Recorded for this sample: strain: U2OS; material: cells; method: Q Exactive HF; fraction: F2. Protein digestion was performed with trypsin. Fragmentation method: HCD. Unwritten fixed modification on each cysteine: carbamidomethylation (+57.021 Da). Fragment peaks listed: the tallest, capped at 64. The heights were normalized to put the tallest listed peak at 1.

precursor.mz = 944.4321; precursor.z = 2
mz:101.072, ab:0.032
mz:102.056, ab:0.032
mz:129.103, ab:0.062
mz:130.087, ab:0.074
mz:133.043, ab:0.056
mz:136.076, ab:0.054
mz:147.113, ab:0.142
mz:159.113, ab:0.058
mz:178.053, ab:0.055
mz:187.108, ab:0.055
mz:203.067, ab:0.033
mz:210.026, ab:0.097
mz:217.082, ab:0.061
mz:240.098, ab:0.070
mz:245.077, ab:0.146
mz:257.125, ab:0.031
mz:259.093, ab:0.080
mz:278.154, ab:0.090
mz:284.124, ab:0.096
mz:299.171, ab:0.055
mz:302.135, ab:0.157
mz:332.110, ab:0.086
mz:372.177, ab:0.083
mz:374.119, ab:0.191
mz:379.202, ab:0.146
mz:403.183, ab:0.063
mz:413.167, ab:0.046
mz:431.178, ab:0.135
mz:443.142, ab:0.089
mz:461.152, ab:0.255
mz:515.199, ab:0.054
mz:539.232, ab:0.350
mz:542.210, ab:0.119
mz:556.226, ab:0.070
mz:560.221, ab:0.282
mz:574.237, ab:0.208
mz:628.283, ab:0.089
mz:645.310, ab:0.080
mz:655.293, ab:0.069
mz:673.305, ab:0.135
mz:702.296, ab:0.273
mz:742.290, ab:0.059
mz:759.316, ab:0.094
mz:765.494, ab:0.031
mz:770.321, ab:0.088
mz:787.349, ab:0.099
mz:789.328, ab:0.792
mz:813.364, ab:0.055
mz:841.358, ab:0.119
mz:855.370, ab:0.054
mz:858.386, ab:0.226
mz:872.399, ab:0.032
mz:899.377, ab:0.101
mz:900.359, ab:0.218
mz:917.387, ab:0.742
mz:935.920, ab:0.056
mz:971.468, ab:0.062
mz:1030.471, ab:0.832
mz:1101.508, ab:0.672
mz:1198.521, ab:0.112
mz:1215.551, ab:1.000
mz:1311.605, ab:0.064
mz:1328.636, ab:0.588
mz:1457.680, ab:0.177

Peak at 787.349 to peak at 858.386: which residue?
The distance between the peaks is 71.037, which fits the residue mass of alanine (A), 71.037.

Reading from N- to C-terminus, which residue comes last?
Lysine, symbol K.

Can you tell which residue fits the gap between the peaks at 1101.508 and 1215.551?
The distance between the peaks is 114.043, which fits the residue mass of asparagine (N), 114.043.

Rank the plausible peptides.
VSDEELNALQSYCTMK 0.99

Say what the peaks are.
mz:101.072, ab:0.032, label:imm Q
mz:102.056, ab:0.032, label:imm E
mz:129.103, ab:0.062, label:y1-H2O
mz:130.087, ab:0.074, label:y1-NH3
mz:133.043, ab:0.056, label:imm C(cam)
mz:136.076, ab:0.054, label:imm Y
mz:147.113, ab:0.142, label:y1
mz:159.113, ab:0.058, label:a2
mz:178.053, ab:0.055, label:unassigned
mz:187.108, ab:0.055, label:b2
mz:203.067, ab:0.033, label:int. SD
mz:210.026, ab:0.097, label:unassigned
mz:217.082, ab:0.061, label:int. DE-CO
mz:240.098, ab:0.070, label:unassigned
mz:245.077, ab:0.146, label:int. DE
mz:257.125, ab:0.031, label:unassigned
mz:259.093, ab:0.080, label:int. EE
mz:278.154, ab:0.090, label:y2
mz:284.124, ab:0.096, label:b3-H2O
mz:299.171, ab:0.055, label:int. LNA
mz:302.135, ab:0.157, label:b3
mz:332.110, ab:0.086, label:int. SDE
mz:372.177, ab:0.083, label:int. EEL
mz:374.119, ab:0.191, label:int. DEE
mz:379.202, ab:0.146, label:y3
mz:403.183, ab:0.063, label:a4
mz:413.167, ab:0.046, label:b4-H2O
mz:431.178, ab:0.135, label:b4
mz:443.142, ab:0.089, label:unassigned
mz:461.152, ab:0.255, label:int. SDEE
mz:515.199, ab:0.054, label:unassigned
mz:539.232, ab:0.350, label:y4
mz:542.210, ab:0.119, label:b5-H2O
mz:556.226, ab:0.070, label:unassigned
mz:560.221, ab:0.282, label:b5
mz:574.237, ab:0.208, label:unassigned
mz:628.283, ab:0.089, label:unassigned
mz:645.310, ab:0.080, label:a6
mz:655.293, ab:0.069, label:b6-H2O
mz:673.305, ab:0.135, label:b6
mz:702.296, ab:0.273, label:y5
mz:742.290, ab:0.059, label:unassigned
mz:759.316, ab:0.094, label:unassigned
mz:765.494, ab:0.031, label:unassigned
mz:770.321, ab:0.088, label:b7-NH3
mz:787.349, ab:0.099, label:b7
mz:789.328, ab:0.792, label:y6
mz:813.364, ab:0.055, label:unassigned
mz:841.358, ab:0.119, label:b8-NH3
mz:855.370, ab:0.054, label:unassigned
mz:858.386, ab:0.226, label:b8
mz:872.399, ab:0.032, label:unassigned
mz:899.377, ab:0.101, label:y7-H2O
mz:900.359, ab:0.218, label:y7-NH3
mz:917.387, ab:0.742, label:y7
mz:935.920, ab:0.056, label:parent-NH3++
mz:971.468, ab:0.062, label:b9
mz:1030.471, ab:0.832, label:y8
mz:1101.508, ab:0.672, label:y9
mz:1198.521, ab:0.112, label:y10-NH3
mz:1215.551, ab:1.000, label:y10
mz:1311.605, ab:0.064, label:y11-NH3
mz:1328.636, ab:0.588, label:y11
mz:1457.680, ab:0.177, label:y12